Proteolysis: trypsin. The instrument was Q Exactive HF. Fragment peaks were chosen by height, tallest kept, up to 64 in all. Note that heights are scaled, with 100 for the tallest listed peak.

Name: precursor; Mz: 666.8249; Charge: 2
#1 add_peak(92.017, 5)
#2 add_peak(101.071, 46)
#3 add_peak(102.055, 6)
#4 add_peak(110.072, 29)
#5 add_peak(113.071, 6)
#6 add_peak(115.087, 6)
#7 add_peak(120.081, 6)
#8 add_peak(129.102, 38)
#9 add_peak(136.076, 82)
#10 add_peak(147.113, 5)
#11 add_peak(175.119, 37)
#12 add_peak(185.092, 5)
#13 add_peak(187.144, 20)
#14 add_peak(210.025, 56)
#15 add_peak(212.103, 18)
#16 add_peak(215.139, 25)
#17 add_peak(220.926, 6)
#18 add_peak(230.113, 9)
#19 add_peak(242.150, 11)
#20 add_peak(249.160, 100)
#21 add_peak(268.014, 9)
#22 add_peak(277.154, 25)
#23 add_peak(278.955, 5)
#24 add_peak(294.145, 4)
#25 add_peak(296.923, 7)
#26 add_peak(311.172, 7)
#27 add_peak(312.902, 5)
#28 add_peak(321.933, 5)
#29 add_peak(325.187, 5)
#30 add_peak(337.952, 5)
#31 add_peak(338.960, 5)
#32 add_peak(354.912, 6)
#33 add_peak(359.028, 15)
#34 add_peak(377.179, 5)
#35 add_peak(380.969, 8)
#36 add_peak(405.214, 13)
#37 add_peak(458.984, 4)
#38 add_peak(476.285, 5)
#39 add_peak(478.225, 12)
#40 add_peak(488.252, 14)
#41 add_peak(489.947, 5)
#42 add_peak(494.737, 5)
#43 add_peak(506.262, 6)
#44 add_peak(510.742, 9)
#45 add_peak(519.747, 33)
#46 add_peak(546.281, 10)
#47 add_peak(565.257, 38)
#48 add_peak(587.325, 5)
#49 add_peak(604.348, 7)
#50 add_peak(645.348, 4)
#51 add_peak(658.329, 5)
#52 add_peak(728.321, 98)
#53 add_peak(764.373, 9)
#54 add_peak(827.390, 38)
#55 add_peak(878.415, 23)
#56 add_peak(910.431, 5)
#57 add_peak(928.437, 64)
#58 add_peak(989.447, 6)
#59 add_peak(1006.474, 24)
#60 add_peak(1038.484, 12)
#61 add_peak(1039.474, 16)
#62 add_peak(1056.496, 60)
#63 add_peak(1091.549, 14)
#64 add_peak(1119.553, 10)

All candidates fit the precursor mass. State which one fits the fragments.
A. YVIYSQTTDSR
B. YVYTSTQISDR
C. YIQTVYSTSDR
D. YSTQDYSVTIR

It's C: YIQTVYSTSDR.

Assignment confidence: 0.99
Peak annotations:
* 101.071 = immonium Q
* 136.076 = immonium Y
* 175.119 = y1
* 212.103 = internal QT-H2O
* 230.113 = internal QT
* 242.150 = internal IQ
* 249.160 = a2
* 277.154 = b2
* 377.179 = y3
* 405.214 = b3
* 478.225 = y4
* 488.252 = b4-H2O
* 506.262 = b4
* 519.747 = y9-H2O^2
* 565.257 = y5
* 587.325 = b5-H2O
* 728.321 = y6
* 827.390 = y7
* 910.431 = y8-H2O
* 928.437 = y8
* 1038.484 = y9-H2O
* 1039.474 = y9-NH3
* 1056.496 = y9